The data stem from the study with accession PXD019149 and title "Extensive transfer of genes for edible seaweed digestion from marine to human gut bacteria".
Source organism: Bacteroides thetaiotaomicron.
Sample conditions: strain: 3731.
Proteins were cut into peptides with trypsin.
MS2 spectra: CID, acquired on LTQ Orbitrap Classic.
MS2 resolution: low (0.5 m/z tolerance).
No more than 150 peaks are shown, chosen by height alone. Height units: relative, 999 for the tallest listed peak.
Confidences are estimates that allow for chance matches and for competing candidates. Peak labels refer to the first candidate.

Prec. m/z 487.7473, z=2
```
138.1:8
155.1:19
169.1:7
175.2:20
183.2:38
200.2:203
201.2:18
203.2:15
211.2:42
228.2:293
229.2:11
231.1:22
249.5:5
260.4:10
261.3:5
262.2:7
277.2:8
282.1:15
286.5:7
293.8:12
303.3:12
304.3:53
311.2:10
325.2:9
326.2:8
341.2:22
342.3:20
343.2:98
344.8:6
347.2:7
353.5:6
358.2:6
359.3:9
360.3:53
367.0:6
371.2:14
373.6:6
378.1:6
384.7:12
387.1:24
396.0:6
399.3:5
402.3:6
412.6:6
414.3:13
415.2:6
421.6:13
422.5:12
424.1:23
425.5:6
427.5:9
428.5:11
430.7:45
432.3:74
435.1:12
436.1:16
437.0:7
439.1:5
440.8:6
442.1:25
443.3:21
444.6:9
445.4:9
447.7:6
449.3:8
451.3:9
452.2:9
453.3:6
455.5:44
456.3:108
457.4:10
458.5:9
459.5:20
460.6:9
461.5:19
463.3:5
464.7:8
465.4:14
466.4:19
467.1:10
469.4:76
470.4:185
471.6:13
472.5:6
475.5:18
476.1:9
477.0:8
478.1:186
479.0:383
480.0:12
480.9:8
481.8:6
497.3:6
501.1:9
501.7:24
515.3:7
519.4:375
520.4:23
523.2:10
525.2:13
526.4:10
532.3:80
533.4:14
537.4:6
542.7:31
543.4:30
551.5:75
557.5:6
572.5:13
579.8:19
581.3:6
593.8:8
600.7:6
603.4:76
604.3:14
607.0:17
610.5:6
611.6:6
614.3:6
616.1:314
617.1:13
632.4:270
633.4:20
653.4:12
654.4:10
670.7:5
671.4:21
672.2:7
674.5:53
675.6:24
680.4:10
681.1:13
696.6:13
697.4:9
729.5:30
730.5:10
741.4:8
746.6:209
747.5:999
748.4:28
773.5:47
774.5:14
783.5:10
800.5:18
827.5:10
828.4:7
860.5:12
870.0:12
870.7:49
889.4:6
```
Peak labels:
304.3	y2+ +ER
432.3	y3+ +Q
519.4	y4+ +S
632.4	y5+ +L
747.5	y6+ +N[Deamidated]
228.2	b2+ +NL
343.2	b3+ +N[Deamidated]
456.3	b4+ +L
543.4	b5+ +S
671.4	b6+ +Q
729.5	y6-H2O+
211.2	b2-NH3+
200.2	a2+
479.0	p-H2O++
457.4	b4+ M+1
520.4	y4+ M+1
633.4	y5+ M+1
730.5	y6-H2O+ M+1
748.4	y6+ M+1
Candidates, best first:
1. NLN[Deamidated]LSQER (prob. 98%)
Modified residues: deamidation on N3
Formula: C39H67N13O16
Precursor mass error: -2.9 ppm
Share of listed intensity explained: 52%
Cleavages seen: 5 of 7
Order not shown by the fragments: N1-L2, E7-R8